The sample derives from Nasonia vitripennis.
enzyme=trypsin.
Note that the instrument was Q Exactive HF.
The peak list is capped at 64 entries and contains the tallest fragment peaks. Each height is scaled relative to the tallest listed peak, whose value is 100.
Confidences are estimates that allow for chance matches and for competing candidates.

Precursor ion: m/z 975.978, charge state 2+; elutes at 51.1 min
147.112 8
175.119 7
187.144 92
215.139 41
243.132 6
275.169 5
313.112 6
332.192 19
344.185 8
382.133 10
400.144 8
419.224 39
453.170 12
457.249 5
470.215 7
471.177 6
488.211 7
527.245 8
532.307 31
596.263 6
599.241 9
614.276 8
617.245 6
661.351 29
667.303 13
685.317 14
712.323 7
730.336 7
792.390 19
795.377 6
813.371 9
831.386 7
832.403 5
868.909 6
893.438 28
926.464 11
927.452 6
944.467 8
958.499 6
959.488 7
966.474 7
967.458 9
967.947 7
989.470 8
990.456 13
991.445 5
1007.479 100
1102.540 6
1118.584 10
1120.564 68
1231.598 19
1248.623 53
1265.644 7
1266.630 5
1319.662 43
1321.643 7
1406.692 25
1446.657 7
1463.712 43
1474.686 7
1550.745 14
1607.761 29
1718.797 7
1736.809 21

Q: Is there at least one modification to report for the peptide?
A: No, none.

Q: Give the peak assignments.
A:
y10 1007.479
a2 187.144
y11 1120.564
y12 1248.623
y15 1463.712
y13 1319.662
b2 215.139
y5 419.224
y6 532.307
y17 1607.761
y7 661.351
y9 893.438
y14 1406.692
y18 1736.809
y4 332.192
y8 792.390
y12-NH3 1231.598
y16 1550.745
b8-H2O 685.317
y10-NH3 990.456
b10-H2O 926.464
b9-H2O 813.371
p-NH3 2+ 967.458
b7-H2O 614.276
y1 147.112
b6-H2O 527.245
b10 944.467
y10-H2O 989.470
b9 831.386
y18-H2O 1718.797
y18 2+ 868.909
internal IE 243.132
y17-H2O 2+ 795.377
y3 275.169

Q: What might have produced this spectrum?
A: TIEGSGSAQINTMELSGGAK (confidence 99%)

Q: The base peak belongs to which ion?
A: The annotation at m/z 1007.479 is y10, which stands for the last 10 residues (NTMELSGGAK), charge 1+.

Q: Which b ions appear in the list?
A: b2, b9 and b10.

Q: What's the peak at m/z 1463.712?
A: The peak at m/z 1463.712 belongs to y15, i.e. the last 15 residues (GSAQINTMELSGGAK), charge 1+.